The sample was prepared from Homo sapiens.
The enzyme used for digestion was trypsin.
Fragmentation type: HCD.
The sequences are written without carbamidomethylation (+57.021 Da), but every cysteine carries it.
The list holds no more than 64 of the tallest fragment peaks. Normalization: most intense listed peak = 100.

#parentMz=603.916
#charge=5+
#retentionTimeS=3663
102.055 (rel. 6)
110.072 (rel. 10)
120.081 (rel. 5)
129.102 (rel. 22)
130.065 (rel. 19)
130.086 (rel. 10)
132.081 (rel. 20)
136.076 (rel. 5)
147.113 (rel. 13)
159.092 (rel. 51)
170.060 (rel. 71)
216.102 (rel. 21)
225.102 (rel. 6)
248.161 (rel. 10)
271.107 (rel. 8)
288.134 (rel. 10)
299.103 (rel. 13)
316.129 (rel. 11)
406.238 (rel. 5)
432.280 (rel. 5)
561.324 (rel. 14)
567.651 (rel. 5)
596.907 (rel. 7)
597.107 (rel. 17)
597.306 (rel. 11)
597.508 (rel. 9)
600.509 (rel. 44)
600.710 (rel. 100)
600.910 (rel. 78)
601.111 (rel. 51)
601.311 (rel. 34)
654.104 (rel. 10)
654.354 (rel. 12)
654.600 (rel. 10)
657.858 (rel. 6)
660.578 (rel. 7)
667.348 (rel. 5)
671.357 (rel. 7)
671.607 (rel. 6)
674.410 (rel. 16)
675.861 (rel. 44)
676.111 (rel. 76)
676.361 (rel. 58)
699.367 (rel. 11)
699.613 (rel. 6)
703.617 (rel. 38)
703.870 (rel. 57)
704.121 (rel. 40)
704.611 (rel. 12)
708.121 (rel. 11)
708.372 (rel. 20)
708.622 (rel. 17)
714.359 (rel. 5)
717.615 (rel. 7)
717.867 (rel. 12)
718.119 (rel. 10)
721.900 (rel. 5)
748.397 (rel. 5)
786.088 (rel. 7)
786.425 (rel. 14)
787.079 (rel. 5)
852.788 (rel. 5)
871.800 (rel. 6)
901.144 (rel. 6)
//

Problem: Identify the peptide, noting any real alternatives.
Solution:
1) WESGSLLEREEKEKLFNEHIEALTK (prob. 99%)

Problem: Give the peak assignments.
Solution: 102.055 -> imm E | 110.072 -> imm H | 120.081 -> imm F | 129.102 -> y1-H2O | 130.086 -> y1-NH3 | 147.113 -> y1 | 159.092 -> imm W | 248.161 -> y2 | 288.134 -> a2 | 316.129 -> b2 | 406.238 -> y7 2+ | 432.280 -> y4 | 561.324 -> y5 | 600.509 -> p-NH3 5+ | 600.710 -> p-NH3 5+ isotope | 600.910 -> p-NH3 5+ 2nd isotope | 601.111 -> p-NH3 5+ 3rd isotope | 601.311 -> y10 2+ | 657.858 -> y11 2+ | 674.410 -> y6 | 721.900 -> y12 2+ | 748.397 -> y18 3+ | 786.088 -> y19 3+ | 786.425 -> y13 2+ | 852.788 -> y21 3+ | 871.800 -> y22 3+

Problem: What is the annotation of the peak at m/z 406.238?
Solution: The m/z 406.238 peak is y7 2+, meaning the last 7 residues (HIEALTK), charge 2+.

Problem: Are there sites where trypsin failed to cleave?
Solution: 3, located after R9, K12 and K14.